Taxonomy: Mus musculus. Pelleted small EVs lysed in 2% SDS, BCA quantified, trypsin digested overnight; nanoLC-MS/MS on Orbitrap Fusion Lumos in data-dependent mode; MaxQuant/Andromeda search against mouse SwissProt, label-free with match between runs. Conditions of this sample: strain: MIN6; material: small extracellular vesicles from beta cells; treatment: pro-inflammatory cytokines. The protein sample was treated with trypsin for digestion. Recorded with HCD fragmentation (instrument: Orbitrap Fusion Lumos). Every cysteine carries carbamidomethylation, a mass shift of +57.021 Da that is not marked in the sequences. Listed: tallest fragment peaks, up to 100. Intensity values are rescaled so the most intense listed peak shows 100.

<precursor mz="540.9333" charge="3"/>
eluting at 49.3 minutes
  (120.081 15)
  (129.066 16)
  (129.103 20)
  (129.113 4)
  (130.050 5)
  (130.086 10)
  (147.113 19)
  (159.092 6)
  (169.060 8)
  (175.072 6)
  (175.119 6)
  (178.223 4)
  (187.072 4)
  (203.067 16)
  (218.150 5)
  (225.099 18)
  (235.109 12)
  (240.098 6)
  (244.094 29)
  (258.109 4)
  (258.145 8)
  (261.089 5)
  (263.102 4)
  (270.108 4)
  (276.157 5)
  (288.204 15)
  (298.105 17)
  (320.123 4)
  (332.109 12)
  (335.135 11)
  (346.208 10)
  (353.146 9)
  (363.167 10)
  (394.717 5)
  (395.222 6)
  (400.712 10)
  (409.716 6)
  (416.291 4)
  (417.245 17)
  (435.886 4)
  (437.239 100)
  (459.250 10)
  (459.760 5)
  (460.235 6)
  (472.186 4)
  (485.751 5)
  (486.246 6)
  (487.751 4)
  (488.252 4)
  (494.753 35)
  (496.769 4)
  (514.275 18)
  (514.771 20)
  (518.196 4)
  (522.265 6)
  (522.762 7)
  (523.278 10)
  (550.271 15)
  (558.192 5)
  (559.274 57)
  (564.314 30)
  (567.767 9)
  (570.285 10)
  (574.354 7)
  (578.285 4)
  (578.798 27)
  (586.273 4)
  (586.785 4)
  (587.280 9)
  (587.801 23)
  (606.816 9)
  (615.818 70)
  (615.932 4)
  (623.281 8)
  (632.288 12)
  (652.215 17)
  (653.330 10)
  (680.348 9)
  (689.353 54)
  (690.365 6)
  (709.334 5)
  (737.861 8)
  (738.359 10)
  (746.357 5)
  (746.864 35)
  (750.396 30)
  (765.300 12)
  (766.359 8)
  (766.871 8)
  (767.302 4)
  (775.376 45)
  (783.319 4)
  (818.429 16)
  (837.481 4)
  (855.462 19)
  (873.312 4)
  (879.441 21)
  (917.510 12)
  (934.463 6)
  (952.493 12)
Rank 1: AGDFLEN[Deamidated]HYRELR (firm, 99%)
Molecular formula: C71H105N21O23 | Precursor mass error: +5.5 ppm | Cleavages seen: 10 of 12 | Taxon: Bos taurus | Neutral mass: 1619.778 Da
Peak labels: 437.239 is y_6²⁺ | 615.818 is y_9²⁺ | 559.274 is y_8²⁺ | 689.353 is y_10²⁺ | 775.376 is y_12²⁺ | 494.753 is y_7²⁺ | 746.864 is y_11²⁺ | 244.094 is b_3 | 855.462 is y_6-H2O | 417.245 is y_3 | 129.066 is b_2 | 288.204 is y_2 | 550.271 is y_8-H2O²⁺ | 120.081 is imm(F) | 235.109 is int DF-CO | 738.359 is y_11-NH3²⁺ | 680.348 is y_10-H2O²⁺ | 606.816 is y_9-H2O²⁺ | 737.861 is y_11-H2O²⁺ | 175.119 is y_1 | 485.751 is y_7-H2O²⁺ | 263.102 is int DF | 320.123 is int GDF | 129.113 is imm(R) | 586.273 is int HYRE